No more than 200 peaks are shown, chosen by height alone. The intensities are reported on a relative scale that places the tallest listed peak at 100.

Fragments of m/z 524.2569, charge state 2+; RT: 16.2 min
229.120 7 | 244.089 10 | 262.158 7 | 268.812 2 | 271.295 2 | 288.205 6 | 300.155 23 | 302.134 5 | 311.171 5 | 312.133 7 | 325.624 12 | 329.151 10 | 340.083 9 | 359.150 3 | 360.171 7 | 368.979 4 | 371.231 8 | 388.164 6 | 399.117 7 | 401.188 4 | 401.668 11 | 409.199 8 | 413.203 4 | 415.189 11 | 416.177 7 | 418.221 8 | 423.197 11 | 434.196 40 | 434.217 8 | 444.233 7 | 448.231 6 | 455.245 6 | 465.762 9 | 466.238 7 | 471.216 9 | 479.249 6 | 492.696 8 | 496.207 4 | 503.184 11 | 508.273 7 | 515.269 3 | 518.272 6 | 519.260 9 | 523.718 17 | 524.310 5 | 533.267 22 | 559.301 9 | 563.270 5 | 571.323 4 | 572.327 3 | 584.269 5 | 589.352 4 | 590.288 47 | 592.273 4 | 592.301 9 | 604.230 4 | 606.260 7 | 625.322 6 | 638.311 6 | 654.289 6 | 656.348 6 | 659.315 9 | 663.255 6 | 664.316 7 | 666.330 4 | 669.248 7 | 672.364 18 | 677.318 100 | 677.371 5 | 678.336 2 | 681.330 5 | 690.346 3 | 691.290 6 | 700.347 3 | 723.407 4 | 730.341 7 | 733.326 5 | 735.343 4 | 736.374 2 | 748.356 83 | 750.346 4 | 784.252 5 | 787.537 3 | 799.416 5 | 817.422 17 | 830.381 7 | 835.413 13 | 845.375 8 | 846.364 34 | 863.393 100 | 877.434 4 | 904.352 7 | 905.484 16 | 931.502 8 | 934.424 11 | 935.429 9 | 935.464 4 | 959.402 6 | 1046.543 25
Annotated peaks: 677.318 = y(7), 863.393 = y(9), 748.356 = y(8), 590.288 = y(6), 434.196 = y(4), 846.364 = y(9)-NH3, 300.155 = b(3), 533.267 = y(5), 423.197 = y(9)-H2O++, 934.424 = y(10), 329.151 = y(3)-H2O, 659.315 = y(7)-H2O, 935.429 = y(10) 13C, 845.375 = y(9)-H2O, 730.341 = y(8)-H2O
Call: LADASGVSGDR (confidence 99%)
PTMs: none
Monoisotopic mass: 1046.4993 Da
Precursor mass error: -0.0 ppm
Explained intensity: 47%
Bond coverage: 7 of 10
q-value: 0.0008
From protein: Replicative DNA helicase (CCNA_01737, A0A0H3C7A8)
Location: 284-294
Taxon: Caulobacter vibrioides
Cleavage: one end was not made by the enzyme

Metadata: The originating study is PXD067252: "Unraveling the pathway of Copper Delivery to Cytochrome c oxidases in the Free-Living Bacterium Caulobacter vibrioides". The biological material was derived from Caulobacter vibrioides NA1000. Conditions of this sample: strain: NA1000; material: whole cells. Peptides were produced with trypsin as the protease. Measured on timsTOF Pro.